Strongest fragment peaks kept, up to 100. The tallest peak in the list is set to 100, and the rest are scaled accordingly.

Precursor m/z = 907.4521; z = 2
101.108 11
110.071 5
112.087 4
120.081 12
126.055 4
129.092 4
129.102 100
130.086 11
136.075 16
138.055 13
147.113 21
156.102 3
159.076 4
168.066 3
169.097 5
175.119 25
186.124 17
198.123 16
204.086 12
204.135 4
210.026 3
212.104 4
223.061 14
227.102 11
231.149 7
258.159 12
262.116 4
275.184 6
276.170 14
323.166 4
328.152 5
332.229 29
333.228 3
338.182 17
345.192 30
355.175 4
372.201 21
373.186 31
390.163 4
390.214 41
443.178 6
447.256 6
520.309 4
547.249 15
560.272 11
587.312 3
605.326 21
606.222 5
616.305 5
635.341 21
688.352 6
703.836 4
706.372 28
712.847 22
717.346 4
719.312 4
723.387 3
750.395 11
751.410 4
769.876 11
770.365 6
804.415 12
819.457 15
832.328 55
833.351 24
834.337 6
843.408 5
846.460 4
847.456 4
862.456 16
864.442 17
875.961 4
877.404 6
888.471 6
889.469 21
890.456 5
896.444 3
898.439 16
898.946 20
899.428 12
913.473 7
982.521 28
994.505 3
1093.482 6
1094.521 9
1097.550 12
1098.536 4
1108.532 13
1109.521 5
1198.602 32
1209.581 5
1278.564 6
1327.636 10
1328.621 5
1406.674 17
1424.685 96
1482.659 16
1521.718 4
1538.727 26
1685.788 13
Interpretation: KFNPETDYLTGTDGKK [99%]
Modified residues: none
Elemental formula: C80H124N20O28
Error: +0.1 ppm
Bonds covered: 13 of 15
Species: Homo sapiens
Residues whose order the peaks leave open: G11-T12, G14-K15
Annotated peaks:
ion	m/z
y1-18	129.102
y13	1424.685
b3	390.214
y11	1198.602
b3-17	373.186
y3	332.229
y9	982.521
y7	706.372
y14	1538.727
y13^2	712.847
y6	605.326
b3-18	372.201
y1	147.113
prec-17^2	898.946
y13-18	1406.674
internal GK	186.124
b13	1482.659
prec-18^2	898.439
Y immonium	136.075
y8	819.457
b2	276.170
y15	1685.788
b9	1108.532
y10	1097.550
F immonium	120.081
b2-18	258.159
y1-17	130.086
a1	101.108
y14^2	769.876
internal PE	227.102
y12	1327.636
y4	447.256
internal PETD	443.178
y7-18	688.352
b10	1209.581
y15^2	843.408
internal PET	328.152
b5	616.305
internal NP	212.104
y14-17	1521.718
internal TG	159.076
y13-18^2	703.836
b6	717.346
y6-18	587.312

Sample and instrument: In terms of species, the sample is from Homo sapiens. The sample: material: liver tissue; method: LC-MS/MS, Q Exactive HF. The fragmentation method was HCD.